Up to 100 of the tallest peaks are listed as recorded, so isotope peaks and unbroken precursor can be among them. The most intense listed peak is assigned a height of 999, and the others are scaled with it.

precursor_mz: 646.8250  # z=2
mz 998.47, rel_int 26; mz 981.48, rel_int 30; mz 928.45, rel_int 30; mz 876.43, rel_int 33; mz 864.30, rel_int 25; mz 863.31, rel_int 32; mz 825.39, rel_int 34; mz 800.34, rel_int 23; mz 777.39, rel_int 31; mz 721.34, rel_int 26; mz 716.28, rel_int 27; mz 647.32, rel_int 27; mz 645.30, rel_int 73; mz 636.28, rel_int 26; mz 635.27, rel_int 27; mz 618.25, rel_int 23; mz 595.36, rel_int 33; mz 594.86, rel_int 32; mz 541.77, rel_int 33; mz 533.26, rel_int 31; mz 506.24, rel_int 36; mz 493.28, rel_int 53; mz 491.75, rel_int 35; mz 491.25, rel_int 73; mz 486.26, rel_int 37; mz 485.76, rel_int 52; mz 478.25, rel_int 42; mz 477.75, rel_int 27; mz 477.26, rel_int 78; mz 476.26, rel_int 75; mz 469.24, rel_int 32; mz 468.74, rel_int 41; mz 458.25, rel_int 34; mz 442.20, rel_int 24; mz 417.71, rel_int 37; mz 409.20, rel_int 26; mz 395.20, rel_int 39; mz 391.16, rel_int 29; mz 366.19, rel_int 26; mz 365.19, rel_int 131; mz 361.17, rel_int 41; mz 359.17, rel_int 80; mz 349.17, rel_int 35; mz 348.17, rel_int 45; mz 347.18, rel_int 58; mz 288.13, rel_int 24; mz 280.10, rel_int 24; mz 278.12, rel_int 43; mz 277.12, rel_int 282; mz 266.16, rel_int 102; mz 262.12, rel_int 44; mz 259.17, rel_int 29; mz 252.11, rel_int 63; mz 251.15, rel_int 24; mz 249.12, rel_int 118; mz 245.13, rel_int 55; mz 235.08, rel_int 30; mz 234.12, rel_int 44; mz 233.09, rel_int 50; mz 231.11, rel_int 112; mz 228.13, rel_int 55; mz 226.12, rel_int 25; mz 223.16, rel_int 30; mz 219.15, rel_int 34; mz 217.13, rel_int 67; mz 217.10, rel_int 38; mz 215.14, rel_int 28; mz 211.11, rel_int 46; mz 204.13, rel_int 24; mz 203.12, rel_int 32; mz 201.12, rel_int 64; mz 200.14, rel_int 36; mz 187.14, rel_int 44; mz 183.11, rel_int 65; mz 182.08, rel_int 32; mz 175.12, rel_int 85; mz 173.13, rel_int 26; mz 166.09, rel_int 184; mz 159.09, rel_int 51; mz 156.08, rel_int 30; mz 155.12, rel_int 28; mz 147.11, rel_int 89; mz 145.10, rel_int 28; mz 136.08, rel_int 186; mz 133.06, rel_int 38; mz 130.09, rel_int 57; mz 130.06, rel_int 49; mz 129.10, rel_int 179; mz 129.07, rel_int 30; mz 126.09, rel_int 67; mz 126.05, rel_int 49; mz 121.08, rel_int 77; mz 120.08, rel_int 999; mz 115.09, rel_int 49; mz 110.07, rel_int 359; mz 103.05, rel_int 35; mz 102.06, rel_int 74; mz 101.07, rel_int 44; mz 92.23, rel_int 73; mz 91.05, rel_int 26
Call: LNHKPFNFEF
Match confidence: 0.98
Modifications: none
Calculated mass: 1291.6350 Da
Mass error: +0.4 ppm
Intensity explained: 53%
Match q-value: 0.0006
Species: Drosophila melanogaster
Precursor neutral mass: 1291.635 Da
Fragment assignments:
| m/z | ion |
|---|---|
| 120.08 | Imm-F |
| 110.07 | Imm-H |
| 277.12 | y2-H2O |
| 166.09 | y1 |
| 365.19 | b3 |
| 266.16 | int HK |
| 359.17 | int PFN |
| 477.26 | int NHKP |
| 121.08 | Imm-F isotope |
| 476.26 | b4-NH3 |
| 102.06 | Imm-E |
| 491.25 | b8-NH3++ |
| 217.13 | int PF-CO |
| 252.11 | int NH |
| 347.18 | b3-H2O |
| 245.13 | int PF |
| 228.13 | b2 |
| 493.28 | b4 |
| 211.11 | b2-NH3 |
| 348.17 | b3-NH3 |
| 262.12 | int FN |
| 234.12 | int FN-CO |
| 278.12 | y2-H2O isotope |
| 417.71 | b7-NH3++ |
| 506.24 | int PFNF |
| 200.14 | a2 |
| 533.26 | y8++ |
| 981.48 | b8-NH3 |
| 928.45 | y7 |
| 391.16 | int NFE |
| 366.19 | b3 isotope |
| 442.20 | y3 |
| 800.34 | y6 |

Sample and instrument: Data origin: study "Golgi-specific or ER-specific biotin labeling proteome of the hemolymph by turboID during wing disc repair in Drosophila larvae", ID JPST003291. The material is from Drosophila melanogaster. Experimental condition: material: larval hemolymph; genotype: fat body Mgat2-V5-TurboID (Golgi-targeted); treatment: wing disc ablation. Cleaved with trypsin. Acquisition details: instrument Q Exactive, fragmentation HCD.